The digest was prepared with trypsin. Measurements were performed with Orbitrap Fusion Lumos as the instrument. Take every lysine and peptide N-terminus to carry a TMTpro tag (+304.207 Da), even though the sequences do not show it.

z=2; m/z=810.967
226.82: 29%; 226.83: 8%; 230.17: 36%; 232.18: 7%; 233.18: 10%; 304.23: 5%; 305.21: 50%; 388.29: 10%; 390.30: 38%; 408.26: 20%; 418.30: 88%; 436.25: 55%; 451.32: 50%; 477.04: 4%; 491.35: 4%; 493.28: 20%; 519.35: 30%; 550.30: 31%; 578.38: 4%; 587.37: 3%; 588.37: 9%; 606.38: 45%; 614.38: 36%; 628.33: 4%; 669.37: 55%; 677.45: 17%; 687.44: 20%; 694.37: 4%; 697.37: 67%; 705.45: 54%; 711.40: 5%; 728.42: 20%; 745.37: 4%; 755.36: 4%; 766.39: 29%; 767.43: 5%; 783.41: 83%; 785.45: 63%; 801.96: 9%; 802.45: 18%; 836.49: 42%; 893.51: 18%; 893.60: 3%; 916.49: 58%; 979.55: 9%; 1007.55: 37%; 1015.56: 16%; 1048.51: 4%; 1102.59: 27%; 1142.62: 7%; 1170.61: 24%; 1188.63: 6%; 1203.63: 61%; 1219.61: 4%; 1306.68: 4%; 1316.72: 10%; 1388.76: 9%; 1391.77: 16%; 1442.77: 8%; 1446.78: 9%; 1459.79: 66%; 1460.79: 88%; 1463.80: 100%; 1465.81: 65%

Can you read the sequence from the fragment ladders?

Taking the precursor at m/z 810.967 with its charge of 2+, we get a neutral mass of 1619.919 Da.

The y ions, taken from the C-terminus, build up from water plus a proton (19.018):
y1 451.32: +432.30 = K(+304.21)
y2 614.38: +163.06 = Y
y3 728.42: +114.04 = N
y4 785.45: +57.03 = G
y5 916.49: +131.04 = M
y6 1015.56: +99.07 = V
y7 1102.59: +87.03 = S
y8 1203.63: +101.04 = T
Delta mass, final y ion to intact peptide (MH+): 417.30 = L/I with the terminal +304.21

b series read N-terminus first; origin at a proton (1.007):
b1 418.30: +417.29 = L/I with the terminal +304.21
b2 519.35: +101.05 = T
b3 606.38: +87.03 = S
b4 705.45: +99.07 = V
b5 836.49: +131.04 = M
b6 893.51: +57.02 = G
b7 1007.55: +114.04 = N
b8 1170.61: +163.06 = Y
From the last b ion to the whole peptide (MH+ - H2O): 432.31 = K(+304.21)

Sequence matched: ITSVMGNYK (theoretical mass 1619.920 Da). Note that the steps do not separate L from I.

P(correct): 99%
Matched peaks: y1 at 451.32 | y2 at 614.38 | y3 at 728.42 | y4 at 785.45 | y5 at 916.49 | y6 at 1015.56 | y7 at 1102.59 | y8 at 1203.63 | b1 at 418.30 | b2 at 519.35 | b3 at 606.38 | b4 at 705.45 | b5 at 836.49 | b6 at 893.51 | b7 at 1007.55 | b8 at 1170.61 | y3-17 at 711.40 | b3-18 at 588.37 | b4-18 at 687.44 | a1 at 390.30 | a2 at 491.35 | a3 at 578.38 | a4 at 677.45 | a7 at 979.55 | a8 at 1142.62 | precursor-18(2+) at 801.96 | precursor-17(2+) at 802.45 | cleaved tag at 305.21